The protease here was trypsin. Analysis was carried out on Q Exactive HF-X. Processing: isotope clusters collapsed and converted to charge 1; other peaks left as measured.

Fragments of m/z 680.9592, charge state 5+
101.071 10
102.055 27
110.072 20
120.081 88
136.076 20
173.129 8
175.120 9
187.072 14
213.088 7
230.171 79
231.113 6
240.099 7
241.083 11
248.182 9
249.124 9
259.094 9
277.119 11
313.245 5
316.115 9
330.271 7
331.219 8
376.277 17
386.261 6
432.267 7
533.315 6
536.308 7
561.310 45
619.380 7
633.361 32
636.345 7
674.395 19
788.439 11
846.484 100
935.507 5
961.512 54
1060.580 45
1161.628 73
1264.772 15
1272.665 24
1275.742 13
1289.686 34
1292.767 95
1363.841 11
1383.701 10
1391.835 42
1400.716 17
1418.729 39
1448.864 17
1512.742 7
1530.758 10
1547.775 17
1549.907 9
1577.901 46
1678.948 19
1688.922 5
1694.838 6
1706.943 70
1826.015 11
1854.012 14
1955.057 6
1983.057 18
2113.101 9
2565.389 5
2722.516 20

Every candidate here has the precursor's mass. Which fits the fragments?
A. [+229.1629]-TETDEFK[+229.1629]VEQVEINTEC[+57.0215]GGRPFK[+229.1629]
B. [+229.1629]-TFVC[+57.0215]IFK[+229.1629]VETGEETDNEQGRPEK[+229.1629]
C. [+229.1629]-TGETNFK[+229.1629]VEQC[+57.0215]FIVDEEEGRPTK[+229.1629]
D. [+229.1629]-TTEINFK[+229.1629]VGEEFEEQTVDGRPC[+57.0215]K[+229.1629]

D ([+229.1629]-TTEINFK[+229.1629]VGEEFEEQTVDGRPC[+57.0215]K[+229.1629]).

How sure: near certain
Annotated peaks: y1 at 376.277 | y2 at 536.308 | y3 at 633.361 | y5 at 846.484 | y6 at 961.512 | y7 at 1060.580 | y8 at 1161.628 | y9 at 1289.686 | y10 at 1418.729 | y11 at 1547.775 | y12 at 1694.838 | b1 at 331.219 | b2 at 432.267 | b3 at 561.310 | b4 at 674.395 | b5 at 788.439 | b6 at 935.507 | b7 at 1292.767 | b8 at 1391.835 | b9 at 1448.864 | b10 at 1577.901 | b11 at 1706.943 | b12 at 1854.012 | b13 at 1983.057 | y9-NH3 at 1272.665 | y9-H2O++ at 636.345 | y10-H2O at 1400.716 | y11-NH3 at 1530.758 | b7-NH3 at 1275.742 | b11-H2O at 1688.922 | a3 at 533.315 | a7 at 1264.772 | a8 at 1363.841 | a10 at 1549.907 | a11 at 1678.948 | a12 at 1826.015 | a13 at 1955.057 | internal-GE at 187.072 | internal-EE-H2O at 241.083 | internal-EF-CO at 249.124 | internal-EE at 259.094 | internal-EF at 277.119 | internal-GEE at 316.115 | internal-NFK[+229.1629] at 619.380 | imm. Q at 101.071 | imm. E at 102.055 | imm. F at 120.081 | tag ion at 230.171